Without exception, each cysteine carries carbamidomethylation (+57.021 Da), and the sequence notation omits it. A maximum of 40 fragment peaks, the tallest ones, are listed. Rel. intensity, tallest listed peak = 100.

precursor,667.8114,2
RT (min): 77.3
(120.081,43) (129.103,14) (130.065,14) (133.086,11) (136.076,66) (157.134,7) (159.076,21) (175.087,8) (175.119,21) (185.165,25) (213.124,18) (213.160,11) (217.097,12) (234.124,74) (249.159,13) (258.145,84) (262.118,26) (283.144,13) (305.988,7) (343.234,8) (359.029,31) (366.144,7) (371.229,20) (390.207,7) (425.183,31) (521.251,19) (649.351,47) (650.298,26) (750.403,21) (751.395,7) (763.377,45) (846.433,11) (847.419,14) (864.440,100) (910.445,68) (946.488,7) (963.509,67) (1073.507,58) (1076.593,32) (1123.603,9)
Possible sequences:
- NFYFIEMNTR (prob. 99%)
Modifications: none
Formula: C61H87N15O17S
Theoretical neutral mass: 1333.6125 Da
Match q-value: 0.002
Source protein: Biotin carboxylase (accC, Q187P8)
Location: 283-292
Observed mass: 1333.608 Da
Peaks accounted for: 234.124 [a2], 910.445 [y7], 136.076 [imm(Y)], 1073.507 [y8], 763.377 [y6], 120.081 [imm(F)], 425.183 [b3], 262.118 [b2], 650.298 [y5], 175.119 [y1], 521.251 [y4], 390.207 [y3]

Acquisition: The analysed material came from Clostridioides difficile 630. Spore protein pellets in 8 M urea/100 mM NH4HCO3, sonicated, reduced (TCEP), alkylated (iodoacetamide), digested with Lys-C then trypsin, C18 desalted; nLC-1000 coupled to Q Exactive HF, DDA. Sample details: strain: 630; material: spores; extract: total spore proteins, urea 8 M. Proteins were subjected to digestion with trypsin. Spectra were acquired by HCD fragmentation; the instrument was Q Exactive HF.